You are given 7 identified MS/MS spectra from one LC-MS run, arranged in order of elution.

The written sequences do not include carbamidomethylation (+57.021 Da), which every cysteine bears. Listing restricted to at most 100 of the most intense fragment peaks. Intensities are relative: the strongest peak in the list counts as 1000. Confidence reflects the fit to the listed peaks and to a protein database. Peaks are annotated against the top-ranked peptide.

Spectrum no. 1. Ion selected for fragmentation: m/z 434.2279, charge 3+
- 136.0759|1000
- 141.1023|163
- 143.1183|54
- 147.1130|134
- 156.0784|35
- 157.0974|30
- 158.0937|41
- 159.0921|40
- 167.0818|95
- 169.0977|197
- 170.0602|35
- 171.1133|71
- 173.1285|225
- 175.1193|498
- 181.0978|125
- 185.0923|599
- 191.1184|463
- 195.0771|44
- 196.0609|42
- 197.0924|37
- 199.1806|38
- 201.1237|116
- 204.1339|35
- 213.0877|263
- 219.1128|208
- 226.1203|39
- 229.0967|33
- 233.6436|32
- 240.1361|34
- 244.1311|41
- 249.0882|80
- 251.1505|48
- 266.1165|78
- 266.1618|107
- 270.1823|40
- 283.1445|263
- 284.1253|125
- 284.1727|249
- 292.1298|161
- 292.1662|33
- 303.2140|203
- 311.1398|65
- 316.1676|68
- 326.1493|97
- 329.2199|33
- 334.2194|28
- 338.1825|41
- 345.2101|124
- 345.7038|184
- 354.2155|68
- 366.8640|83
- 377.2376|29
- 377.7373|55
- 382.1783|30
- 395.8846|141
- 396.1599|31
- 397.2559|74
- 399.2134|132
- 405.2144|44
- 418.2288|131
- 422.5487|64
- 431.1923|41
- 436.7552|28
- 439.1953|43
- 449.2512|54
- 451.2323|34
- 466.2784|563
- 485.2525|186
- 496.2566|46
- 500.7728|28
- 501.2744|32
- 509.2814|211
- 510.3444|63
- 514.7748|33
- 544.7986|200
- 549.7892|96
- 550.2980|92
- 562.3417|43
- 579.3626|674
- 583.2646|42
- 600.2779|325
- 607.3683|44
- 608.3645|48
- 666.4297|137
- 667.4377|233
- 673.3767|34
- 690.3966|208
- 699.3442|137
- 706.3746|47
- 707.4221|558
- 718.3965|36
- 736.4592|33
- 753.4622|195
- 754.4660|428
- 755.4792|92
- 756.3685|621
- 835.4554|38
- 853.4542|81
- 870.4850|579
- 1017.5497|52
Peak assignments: 175.12 y1, 303.21 y2, 466.28 y3, 233.64 y3 2+, 579.36 y4, 707.42 y5, 354.22 y5 2+, 870.49 y6, 1017.55 y7, 509.28 y7 2+, 544.80 y8 2+, 395.88 y9 3+, 213.09 b2, 284.13 b3, 431.19 b4, 158.09 y1-NH3, 449.25 y3-NH3, 562.34 y4-NH3, 690.40 y5-NH3, 345.70 y5-NH3 2+, 853.45 y6-NH3, 500.77 y7-NH3 2+, 195.08 b2-H2O, 266.12 b3-H2O, 185.09 a2, 141.10 internal PA-CO, 169.10 internal PA, 191.12 internal AF-CO, 219.11 internal AF, 283.14 internal FY-CO, 292.13 internal YQ, 292.17 internal YK, 311.14 internal FY, 316.17 internal PAF, 382.18 internal AFY, 405.21 internal YQL, 439.20 internal FYQ, 136.08 imm. Y, 501.27 y7-NH3 2+ iso1
Peptide call: DPAFYQLYKR (secure, 99%)
Modifications: none | Intensity explained: 59% | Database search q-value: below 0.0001

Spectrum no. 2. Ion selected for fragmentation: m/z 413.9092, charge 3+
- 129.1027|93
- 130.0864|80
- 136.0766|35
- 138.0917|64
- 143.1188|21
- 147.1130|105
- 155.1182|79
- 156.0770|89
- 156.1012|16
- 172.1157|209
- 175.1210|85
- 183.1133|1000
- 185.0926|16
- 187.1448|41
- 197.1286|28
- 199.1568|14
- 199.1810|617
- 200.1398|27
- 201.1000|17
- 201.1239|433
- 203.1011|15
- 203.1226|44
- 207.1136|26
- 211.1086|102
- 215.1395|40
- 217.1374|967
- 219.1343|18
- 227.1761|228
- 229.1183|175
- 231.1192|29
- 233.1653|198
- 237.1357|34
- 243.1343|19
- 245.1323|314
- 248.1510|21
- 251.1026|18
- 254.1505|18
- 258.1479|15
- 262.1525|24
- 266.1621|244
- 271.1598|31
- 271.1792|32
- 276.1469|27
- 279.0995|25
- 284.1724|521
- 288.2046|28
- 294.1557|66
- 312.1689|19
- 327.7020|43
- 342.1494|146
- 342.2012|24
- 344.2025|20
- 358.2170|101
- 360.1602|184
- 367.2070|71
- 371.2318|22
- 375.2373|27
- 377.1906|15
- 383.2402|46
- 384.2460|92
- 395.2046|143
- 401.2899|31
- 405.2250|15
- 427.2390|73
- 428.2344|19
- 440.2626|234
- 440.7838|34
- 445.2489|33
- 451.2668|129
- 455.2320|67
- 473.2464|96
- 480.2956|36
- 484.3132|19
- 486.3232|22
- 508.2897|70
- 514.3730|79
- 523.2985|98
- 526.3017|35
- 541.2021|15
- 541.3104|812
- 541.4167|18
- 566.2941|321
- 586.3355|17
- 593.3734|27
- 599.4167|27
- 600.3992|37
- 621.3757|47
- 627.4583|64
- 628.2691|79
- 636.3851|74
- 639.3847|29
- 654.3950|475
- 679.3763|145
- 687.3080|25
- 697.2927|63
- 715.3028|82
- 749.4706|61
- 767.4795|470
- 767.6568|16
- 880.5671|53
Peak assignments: 147.11 y1, 284.17 y2, 383.24 y3, 440.26 y4, 541.31 y5, 271.16 y5 2+, 654.40 y6, 327.70 y6 2+, 767.48 y7, 384.25 y7 2+, 880.57 y8, 440.78 y8 2+, 229.12 b2, 360.16 b3, 473.25 b4, 586.34 b5, 129.10 y1-H2O, 130.09 y1-NH3, 266.16 y2-H2O, 523.30 y5-H2O, 262.15 y5-H2O 2+, 636.39 y6-H2O, 749.47 y7-H2O, 375.24 y7-H2O 2+, 211.11 b2-H2O, 342.15 b3-H2O, 455.23 b4-H2O, 201.12 a2, 445.25 a4, 258.15 internal TGV, 294.16 internal GVH, 344.20 internal VMI, 358.22 internal MIL, 371.23 internal ITGV, 395.20 internal TGVH
Peptide call: EVMILITGVHK (secure, 99%)
Modifications: none | Intensity explained: 46% | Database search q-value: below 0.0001

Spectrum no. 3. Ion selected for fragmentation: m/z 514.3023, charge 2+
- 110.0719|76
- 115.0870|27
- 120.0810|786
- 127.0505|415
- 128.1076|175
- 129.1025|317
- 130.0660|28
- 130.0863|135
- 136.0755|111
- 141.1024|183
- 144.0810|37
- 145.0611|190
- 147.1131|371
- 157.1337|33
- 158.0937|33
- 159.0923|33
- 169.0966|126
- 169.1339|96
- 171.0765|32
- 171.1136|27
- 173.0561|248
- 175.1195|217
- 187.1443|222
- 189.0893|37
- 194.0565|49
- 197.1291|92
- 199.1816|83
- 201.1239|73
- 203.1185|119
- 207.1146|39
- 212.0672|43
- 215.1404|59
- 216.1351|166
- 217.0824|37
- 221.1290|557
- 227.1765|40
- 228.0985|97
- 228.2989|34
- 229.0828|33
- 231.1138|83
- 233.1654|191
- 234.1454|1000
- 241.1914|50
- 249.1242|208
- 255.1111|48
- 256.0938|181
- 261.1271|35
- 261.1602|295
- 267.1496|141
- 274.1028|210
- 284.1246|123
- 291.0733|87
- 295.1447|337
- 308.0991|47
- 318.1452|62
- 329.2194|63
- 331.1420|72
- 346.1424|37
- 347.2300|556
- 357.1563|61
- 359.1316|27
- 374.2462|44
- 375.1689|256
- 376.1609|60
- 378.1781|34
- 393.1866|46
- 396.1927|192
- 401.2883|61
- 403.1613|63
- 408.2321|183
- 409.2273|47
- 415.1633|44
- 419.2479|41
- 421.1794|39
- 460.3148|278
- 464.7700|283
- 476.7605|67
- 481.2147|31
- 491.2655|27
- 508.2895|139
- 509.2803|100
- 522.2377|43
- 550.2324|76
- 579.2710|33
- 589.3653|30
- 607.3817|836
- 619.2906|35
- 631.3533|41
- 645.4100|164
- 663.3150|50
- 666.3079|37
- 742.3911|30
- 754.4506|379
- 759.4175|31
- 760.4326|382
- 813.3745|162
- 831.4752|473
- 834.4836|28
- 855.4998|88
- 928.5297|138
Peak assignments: 175.12 y1, 401.29 y3, 645.41 y5, 760.43 y6, 831.48 y7, 928.53 y8, 464.77 y8 2+, 197.13 b2, 158.09 y1-NH3, 169.13 a2
Peptide call: VPADMILLR (probable, 90%)
Modifications: none | Intensity explained: 13% | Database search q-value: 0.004 | Source protein: Phospholipid-transporting ATPase (A0A8R1WEZ9) | Organism: Bombyx mori

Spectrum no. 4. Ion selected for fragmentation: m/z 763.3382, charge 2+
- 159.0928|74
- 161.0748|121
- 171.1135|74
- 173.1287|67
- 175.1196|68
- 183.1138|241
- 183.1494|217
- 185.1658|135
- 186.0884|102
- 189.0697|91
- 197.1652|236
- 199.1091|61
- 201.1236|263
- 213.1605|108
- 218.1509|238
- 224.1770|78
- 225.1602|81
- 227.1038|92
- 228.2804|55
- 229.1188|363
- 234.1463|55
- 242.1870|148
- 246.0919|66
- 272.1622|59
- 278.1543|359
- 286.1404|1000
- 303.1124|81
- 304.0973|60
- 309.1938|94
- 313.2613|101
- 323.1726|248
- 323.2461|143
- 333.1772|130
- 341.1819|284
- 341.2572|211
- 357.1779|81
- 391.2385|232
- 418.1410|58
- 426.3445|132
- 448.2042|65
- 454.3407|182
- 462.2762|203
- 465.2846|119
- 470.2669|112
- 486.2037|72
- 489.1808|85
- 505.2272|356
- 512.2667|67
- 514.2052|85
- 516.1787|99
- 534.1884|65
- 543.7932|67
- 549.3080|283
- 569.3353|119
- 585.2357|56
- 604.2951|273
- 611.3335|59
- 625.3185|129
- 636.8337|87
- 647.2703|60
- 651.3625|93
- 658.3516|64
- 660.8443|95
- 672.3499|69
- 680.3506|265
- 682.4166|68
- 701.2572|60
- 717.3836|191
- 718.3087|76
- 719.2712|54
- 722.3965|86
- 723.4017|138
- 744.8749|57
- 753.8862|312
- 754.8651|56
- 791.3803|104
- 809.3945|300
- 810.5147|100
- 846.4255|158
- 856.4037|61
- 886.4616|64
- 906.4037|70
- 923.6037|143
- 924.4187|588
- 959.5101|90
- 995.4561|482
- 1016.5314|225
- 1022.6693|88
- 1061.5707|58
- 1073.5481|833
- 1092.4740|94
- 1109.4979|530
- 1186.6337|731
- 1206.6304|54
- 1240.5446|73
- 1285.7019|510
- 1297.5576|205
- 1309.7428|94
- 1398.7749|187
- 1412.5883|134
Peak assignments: 278.15 y2, 391.24 y3, 462.28 y4, 549.31 y5, 680.35 y6, 809.39 y7, 924.42 y8, 995.46 y9, 1109.50 y10, 1240.54 y11, 1297.56 y12, 1412.59 y13, 229.12 b2, 286.14 b3, 791.38 y7-H2O, 906.40 y8-H2O, 1092.47 y10-NH3, 585.24 b6-NH3, 201.12 a2, 272.16 internal SAL, 303.11 internal GMN, 304.10 internal DGM, 418.14 internal DGMN
Peptide call: LDGMNADEMSALMK (secure, 99%)
Modifications: none | Intensity explained: 35% | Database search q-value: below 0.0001

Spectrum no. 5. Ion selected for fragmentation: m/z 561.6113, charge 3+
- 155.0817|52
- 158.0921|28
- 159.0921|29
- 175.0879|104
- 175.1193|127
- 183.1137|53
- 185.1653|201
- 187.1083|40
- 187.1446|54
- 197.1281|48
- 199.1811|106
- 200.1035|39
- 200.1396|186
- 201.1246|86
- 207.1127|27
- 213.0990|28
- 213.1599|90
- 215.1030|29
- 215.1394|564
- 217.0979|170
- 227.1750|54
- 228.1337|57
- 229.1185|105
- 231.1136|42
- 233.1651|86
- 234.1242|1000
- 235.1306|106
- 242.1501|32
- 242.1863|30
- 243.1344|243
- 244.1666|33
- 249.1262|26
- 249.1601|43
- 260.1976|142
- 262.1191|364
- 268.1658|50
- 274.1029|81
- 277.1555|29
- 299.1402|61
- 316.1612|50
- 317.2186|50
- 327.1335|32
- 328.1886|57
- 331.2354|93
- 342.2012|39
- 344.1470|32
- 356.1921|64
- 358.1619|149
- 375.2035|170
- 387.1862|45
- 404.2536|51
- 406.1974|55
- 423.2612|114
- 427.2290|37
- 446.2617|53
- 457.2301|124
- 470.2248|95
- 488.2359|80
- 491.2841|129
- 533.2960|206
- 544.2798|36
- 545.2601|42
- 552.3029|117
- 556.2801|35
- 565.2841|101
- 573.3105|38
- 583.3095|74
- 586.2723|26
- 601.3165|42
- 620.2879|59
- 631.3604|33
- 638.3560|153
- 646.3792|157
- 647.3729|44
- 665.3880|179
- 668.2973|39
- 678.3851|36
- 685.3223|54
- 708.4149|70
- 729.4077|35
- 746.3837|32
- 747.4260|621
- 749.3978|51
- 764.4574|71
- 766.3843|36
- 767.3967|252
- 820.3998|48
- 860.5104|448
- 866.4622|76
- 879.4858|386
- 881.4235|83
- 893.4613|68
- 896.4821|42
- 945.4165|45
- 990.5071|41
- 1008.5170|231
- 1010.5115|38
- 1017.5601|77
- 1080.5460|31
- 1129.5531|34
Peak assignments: 260.20 y2, 317.22 y3, 404.25 y4, 491.28 y5, 638.36 y6, 767.40 y7, 866.46 y8, 228.13 b2, 356.19 b3, 427.23 b4, 556.28 b5, 685.32 b6, 242.19 y2-H2O, 668.30 b6-NH3, 200.14 a2
Peptide call: NIQAEEMVEFSSGLK selected as M+1 (probable, 90%)
Modifications: none | Intensity explained: 13%

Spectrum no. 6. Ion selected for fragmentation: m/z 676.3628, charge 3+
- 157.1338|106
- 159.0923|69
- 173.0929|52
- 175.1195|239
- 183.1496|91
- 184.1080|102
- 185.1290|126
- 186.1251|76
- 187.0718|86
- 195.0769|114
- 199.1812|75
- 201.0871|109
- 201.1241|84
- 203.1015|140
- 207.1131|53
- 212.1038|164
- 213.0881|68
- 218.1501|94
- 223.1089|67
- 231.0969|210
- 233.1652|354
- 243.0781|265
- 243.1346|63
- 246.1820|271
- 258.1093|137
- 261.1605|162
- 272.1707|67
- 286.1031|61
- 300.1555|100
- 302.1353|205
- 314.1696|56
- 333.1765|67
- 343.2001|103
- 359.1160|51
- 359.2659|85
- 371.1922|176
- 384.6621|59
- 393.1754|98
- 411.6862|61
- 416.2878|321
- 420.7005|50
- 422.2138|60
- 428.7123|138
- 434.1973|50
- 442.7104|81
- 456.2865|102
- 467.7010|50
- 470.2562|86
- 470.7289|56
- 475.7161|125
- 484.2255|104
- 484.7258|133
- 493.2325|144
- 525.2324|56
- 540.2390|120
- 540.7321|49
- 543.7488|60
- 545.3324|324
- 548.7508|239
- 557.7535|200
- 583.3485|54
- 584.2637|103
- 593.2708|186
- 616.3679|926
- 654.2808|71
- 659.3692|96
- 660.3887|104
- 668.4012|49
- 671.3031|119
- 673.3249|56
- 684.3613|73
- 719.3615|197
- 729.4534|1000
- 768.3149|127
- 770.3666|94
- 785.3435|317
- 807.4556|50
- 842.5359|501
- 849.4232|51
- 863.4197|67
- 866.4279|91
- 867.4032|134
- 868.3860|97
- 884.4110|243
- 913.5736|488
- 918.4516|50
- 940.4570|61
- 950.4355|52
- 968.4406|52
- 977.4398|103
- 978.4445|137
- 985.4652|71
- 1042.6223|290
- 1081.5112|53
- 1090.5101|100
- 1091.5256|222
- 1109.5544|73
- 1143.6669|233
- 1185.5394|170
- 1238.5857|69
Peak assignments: 246.18 y2, 359.27 y3, 416.29 y4, 545.33 y5, 616.37 y6, 729.45 y7, 842.54 y8, 913.57 y9, 1042.62 y10, 1143.67 y11, 212.10 b2, 671.30 b6, 785.34 b7, 393.18 b7 2+, 884.41 b8, 442.71 b8 2+, 985.47 b9, 493.23 b9 2+, 557.75 b10 2+, 1185.54 b11, 593.27 b11 2+, 195.08 b2-NH3, 525.23 b5-NH3, 654.28 b6-NH3, 768.31 b7-NH3, 384.66 b7-NH3 2+, 434.20 b8-NH3 2+, 968.44 b9-NH3, 484.23 b9-H2O 2+, 484.73 b9-NH3 2+, 548.75 b10-H2O 2+, 584.26 b11-H2O 2+, 184.11 a2, 157.13 internal AL-CO, 173.09 internal EA-CO, 185.13 internal AL, 187.07 internal EG, 201.09 internal EA, 201.12 internal VT, 203.10 internal TE-CO, 213.09 internal TE-H2O, 231.10 internal TE, 258.11 internal AEG, 300.16 internal EGL, 302.14 internal TEA, 314.17 internal EAL, 371.19 internal LAEG
Peptide call: NPSKDENVTEALLAEGLVK (secure, 99%)
Modifications: none | Intensity explained: 64% | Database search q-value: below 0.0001 | Source protein: Staphylococcal nuclease domain-containing protein 1 (Tudor-SN, D9N4J4) | Organism: Bombyx mori

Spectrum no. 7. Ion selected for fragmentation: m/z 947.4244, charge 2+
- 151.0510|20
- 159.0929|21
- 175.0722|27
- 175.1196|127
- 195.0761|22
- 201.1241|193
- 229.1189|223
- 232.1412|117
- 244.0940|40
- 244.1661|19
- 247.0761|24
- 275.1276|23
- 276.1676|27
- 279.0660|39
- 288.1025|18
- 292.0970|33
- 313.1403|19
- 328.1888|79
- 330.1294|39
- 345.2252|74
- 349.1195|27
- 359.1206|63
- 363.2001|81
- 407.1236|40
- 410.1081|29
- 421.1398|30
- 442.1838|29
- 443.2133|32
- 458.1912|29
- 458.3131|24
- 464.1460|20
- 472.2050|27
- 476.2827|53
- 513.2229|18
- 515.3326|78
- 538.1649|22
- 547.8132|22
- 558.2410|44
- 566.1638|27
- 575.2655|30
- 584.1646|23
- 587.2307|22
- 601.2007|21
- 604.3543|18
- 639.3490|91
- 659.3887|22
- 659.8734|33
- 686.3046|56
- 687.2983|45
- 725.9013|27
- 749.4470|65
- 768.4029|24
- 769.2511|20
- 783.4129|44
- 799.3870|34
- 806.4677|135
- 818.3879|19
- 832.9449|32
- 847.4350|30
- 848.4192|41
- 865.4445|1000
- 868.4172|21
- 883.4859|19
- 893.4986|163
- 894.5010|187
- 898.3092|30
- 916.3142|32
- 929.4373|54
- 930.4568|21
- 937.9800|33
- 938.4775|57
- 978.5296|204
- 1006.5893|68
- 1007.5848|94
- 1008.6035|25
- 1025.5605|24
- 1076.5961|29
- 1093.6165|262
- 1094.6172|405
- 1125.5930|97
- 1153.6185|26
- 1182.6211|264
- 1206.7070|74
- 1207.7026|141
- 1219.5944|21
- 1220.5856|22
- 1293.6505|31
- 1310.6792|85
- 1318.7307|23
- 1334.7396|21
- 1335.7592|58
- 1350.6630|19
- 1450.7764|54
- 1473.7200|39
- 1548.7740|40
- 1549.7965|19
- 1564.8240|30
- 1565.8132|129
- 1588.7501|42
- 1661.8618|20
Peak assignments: 175.12 y1, 276.17 y2, 363.20 y3, 476.28 y4, 639.35 y5, 865.44 y7, 978.53 y8, 1125.59 y9, 1182.62 y10, 1310.68 y11, 175.07 b2, 769.25 b7, 916.31 b8, 847.44 y7-H2O, 848.42 y7-NH3, 1293.65 y11-NH3, 566.16 b5-H2O, 898.31 b8-H2O, 410.11 internal M[Oxidation]DM[Oxidation], 538.16 internal M[Oxidation]DM[Oxidation]Q
Peptide call: SSM[Oxidation]DM[Oxidation]QGFIPEYLSTR (secure, 99%)
Modifications: oxidation on M3 and oxidation on M5 | Intensity explained: 35% | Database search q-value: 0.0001

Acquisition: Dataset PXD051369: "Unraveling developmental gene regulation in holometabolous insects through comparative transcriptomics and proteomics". The sample was obtained from Bombyx mori. Recorded for this sample: material: whole animal; time: pupa, day 3 post-pupation; stage: pupa. The enzyme used for digestion was trypsin. Setup: Orbitrap Exploris 480, HCD.